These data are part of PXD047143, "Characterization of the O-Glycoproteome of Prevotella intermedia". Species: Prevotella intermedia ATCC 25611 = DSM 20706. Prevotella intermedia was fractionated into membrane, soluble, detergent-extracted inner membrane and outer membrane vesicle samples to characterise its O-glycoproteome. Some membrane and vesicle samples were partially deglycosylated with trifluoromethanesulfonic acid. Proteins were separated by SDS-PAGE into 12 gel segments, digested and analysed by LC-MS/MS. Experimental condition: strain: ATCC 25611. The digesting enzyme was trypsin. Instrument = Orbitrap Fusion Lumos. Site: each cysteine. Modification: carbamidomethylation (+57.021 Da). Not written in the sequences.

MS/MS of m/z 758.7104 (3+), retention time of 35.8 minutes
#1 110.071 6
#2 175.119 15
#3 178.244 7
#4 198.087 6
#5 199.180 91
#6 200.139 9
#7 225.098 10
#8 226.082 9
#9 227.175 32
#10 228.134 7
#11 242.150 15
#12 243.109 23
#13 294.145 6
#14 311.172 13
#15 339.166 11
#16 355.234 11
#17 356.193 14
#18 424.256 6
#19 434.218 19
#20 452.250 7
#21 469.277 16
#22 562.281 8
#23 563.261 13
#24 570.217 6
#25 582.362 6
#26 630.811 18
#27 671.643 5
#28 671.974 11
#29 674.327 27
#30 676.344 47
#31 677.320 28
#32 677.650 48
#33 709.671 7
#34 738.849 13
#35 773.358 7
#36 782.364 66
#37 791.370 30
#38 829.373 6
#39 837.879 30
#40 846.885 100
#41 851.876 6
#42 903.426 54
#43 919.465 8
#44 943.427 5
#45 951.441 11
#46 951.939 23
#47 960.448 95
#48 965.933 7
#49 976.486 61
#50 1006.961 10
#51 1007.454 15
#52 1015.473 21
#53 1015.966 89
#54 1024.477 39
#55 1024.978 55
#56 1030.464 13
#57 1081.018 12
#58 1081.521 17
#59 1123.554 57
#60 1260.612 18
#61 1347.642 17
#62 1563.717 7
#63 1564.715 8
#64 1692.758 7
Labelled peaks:
mz,ion
846.89,y14^2+
960.45,y16^2+
199.18,a2
1015.97,y17-NH3^2+
782.36,y13^2+
976.49,y8
1123.55,y9
1024.98,y17^2+ isotope
903.43,y15^2+
676.34,y5
1024.48,y17^2+
227.18,b2
791.37,y6
837.88,y14-H2O^2+
674.33,y11^2+
243.11,int QN
951.94,y16-NH3^2+
1015.47,y17-H2O^2+
434.22,y3
1260.61,y10
630.81,y10^2+
1081.52,y18^2+ isotope
1347.64,y11
469.28,b4
175.12,y1
242.15,int LQ
356.19,int LQN
563.26,y4
738.85,y12^2+
1081.02,y18^2+
355.23,b3
951.44,y16-H2O^2+
225.10,int SH
200.14,int NI-CO
919.47,y7
1564.72,y13 isotope
562.28,y9^2+
228.13,int NI
1692.76,y14
1563.72,y13
452.25,b4-NH3
773.36,y6-H2O
110.07,imm. H
582.36,b5
Likeliest peptide: LLQNIESESHFGKDLEMQR (confident)
Mods: none
Chemical formula: C97H156N28O33S
Calculated monoisotopic mass: 2273.1110 Da
Precursor error: -0.7 ppm
Share of listed intensity explained: 85%
Bonds covered: 17 of 18
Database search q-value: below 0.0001
From protein: Membrane protein insertase YidC (yidC, A0A2D3L8E2)
Location: 329-347
Taxon: Prevotella intermedia
Observed mass: 2273.109 Da
Order taken from the database: M17-Q18